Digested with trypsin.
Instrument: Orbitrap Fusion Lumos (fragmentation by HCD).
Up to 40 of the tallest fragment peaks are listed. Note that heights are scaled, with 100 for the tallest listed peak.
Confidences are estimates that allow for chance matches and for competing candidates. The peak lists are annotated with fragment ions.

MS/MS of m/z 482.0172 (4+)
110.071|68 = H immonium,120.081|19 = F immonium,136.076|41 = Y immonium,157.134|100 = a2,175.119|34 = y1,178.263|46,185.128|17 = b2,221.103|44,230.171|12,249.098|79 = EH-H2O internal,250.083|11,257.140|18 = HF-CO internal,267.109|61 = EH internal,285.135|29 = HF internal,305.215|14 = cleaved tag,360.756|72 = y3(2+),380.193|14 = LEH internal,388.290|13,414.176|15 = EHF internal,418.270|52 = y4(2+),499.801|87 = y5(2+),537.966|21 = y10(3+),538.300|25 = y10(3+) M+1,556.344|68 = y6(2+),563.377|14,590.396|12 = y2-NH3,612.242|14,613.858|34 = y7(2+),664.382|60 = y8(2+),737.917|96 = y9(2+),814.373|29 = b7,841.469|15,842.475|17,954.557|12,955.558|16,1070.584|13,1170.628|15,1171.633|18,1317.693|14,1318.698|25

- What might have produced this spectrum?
  #1 ALEHFTDLYDIK[+304.2071]R: 99%

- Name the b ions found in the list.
  b2 and b7.

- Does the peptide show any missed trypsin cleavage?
  The count is 1, after K12.

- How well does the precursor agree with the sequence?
  Calculated m/z: 482.0168; error: +0.9 ppm.